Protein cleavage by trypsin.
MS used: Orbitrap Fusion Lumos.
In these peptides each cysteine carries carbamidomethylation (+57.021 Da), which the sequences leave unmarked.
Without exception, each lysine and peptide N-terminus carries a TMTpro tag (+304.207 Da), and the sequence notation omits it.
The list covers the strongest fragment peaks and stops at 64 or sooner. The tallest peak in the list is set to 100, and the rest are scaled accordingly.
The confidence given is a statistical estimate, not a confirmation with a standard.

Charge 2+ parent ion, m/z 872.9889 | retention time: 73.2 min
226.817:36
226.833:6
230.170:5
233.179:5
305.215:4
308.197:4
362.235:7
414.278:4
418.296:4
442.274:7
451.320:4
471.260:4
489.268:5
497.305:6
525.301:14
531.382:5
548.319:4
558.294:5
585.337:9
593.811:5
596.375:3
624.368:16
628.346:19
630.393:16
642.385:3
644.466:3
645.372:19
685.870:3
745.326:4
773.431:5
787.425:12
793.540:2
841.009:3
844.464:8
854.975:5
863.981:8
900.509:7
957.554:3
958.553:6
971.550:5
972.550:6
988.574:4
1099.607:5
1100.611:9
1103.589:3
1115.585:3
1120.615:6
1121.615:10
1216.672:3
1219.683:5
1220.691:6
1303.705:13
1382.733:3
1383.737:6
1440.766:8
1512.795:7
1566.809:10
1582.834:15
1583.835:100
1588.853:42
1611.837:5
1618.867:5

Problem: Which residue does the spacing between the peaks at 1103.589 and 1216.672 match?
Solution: The peaks are 113.083 apart, matching leucine or isoleucine (L/I) with residue mass 113.084.

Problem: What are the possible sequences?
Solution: {"HSLMGVADALAISR": "95%"}

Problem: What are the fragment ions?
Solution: whole tag = 305.215, a1 = 414.278, b1 = 442.274, b8²⁺ = 558.294, b9²⁺ = 593.811, y6 = 630.393, b3 = 642.385, b11²⁺ = 685.870, b4 = 773.431, precursor-H2O²⁺ = 863.981, y10 = 972.550, y11 = 1103.589, b8 = 1115.585, y12 = 1216.672, y13 = 1303.705
Further peaks fit a co-eluting peptide: GYVYIAQPPLYR, 2+, precursor 872.49. Ions: b2 = 525.301, y4 = 548.319, b3 = 624.368, y5 = 645.372, y7 = 844.464, b5 = 900.509, y8 = 957.554, b6 = 971.550, b7 = 1099.607, y9 = 1120.615, y10 = 1219.683